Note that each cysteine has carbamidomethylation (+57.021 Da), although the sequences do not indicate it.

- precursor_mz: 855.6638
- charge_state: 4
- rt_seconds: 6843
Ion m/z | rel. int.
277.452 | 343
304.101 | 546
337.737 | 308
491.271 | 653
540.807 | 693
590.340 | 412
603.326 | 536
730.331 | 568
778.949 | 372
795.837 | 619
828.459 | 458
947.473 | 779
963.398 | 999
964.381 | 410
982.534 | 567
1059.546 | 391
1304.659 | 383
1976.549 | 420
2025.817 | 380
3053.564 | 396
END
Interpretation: ELAQQIQK(+42.01)VVMALGDYMGASCHACIGGTNVR, 90%
Modified residues: acetylation on K8; Theoretical neutral mass: 3418.6254 Da; Mass error: +0.2 ppm; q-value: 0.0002; Source protein: Eukaryotic initiation factor 4A-I (EIF4A1, P60842); Position in protein: 111-141; Protein's organism: Homo sapiens; Measured neutral mass: 3418.626 Da; Order taken from the database: E1-K8, M11-L13, G14-M17, G18-H22, A23-I25, G26-R31
Labelled peaks:
491.271  b8(2+)
540.807  b9(2+)
590.340  b10(2+)
603.326  y6
730.331  y14(2+)
947.473  y9
963.398  y18(2+)

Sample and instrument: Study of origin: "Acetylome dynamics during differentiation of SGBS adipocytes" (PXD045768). Derived from Homo sapiens. The sample: strain: SGBS; material: differentiating adipocytes (cells); treatment: adipogenic differentiation; extract: acetyl-lysine immunoaffinity enriched peptides. Digestion: trypsin. Recorded on Q Exactive HF.